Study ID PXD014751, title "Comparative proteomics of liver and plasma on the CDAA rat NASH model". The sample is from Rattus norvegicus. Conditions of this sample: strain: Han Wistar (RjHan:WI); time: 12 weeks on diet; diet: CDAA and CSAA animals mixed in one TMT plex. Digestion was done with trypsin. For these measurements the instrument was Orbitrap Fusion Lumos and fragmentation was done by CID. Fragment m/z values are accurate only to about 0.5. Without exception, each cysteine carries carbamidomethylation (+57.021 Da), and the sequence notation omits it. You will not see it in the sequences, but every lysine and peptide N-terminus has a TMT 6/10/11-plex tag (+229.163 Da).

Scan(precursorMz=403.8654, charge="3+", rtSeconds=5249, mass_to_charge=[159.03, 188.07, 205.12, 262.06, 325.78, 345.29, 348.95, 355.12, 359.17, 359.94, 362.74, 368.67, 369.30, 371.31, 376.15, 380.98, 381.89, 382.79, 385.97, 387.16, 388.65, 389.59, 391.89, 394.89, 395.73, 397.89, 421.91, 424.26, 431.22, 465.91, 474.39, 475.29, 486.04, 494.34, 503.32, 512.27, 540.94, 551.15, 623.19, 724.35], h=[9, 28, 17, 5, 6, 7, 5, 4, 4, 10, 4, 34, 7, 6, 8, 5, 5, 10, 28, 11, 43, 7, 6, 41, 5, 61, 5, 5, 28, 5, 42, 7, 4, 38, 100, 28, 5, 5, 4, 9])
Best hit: DELHHSGW
Match probability: 99%
Modified residues: only the fixed ones; Chemical formula: C51[13C]4H77N14[15N]O16; Calculated mass: 1208.5777 Da; Error: -2.8 ppm; Explained intensity: 57%; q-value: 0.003; Measured neutral mass: 1208.574 Da; Termini: one end was not made by the enzyme; Order not shown by the fragments: none
What each peak is: 205.12 y1; 262.06 y2; 623.19 y5; 368.67 y6²⁺; 345.29 b1; 474.39 b2; 724.35 b4; 362.74 b4²⁺; 431.22 b5²⁺; 503.32 b7²⁺; 359.94 y6-H2O²⁺; 494.34 b7-H2O²⁺; 397.89 precursor-H2O³⁺; 159.03 imm(W); 475.29 b2 isotope